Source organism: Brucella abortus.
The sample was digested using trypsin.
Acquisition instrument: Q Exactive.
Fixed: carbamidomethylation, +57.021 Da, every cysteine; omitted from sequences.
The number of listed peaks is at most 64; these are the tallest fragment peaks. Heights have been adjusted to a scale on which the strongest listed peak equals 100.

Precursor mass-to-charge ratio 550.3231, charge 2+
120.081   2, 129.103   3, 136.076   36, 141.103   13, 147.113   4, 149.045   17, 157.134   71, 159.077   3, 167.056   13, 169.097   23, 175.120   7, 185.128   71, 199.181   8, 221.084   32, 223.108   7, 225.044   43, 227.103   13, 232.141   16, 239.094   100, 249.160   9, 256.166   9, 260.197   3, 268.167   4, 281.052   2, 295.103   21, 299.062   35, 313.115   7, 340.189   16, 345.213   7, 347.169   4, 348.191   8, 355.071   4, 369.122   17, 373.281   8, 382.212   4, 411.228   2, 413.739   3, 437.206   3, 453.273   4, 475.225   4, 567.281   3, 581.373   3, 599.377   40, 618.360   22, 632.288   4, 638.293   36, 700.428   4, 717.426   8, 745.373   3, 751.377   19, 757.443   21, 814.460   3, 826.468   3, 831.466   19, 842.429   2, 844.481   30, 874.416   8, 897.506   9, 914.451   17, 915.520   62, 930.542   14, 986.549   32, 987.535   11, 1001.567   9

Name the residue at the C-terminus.
Lysine [K].

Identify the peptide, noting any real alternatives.
IAASGTPELLK, 0.99

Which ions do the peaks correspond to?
{"y1-H2O": 129.103, "y1": 147.113, "a2": 157.134, "b2": 185.128, "b3": 256.166, "y2": 260.197, "internal PEL": 340.189, "y3": 373.281, "b5-H2O": 382.212, "y8-H2O++": 413.739, "internal PELL": 453.273, "y5-H2O": 581.373, "y5": 599.377, "y6": 700.428, "y7": 757.443, "y8-H2O": 826.468, "y8": 844.481, "y9-H2O": 897.506, "y9": 915.520, "y10": 986.549}

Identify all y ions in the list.
y1, y2, y3, y5, y6, y7, y8, y9 and y10.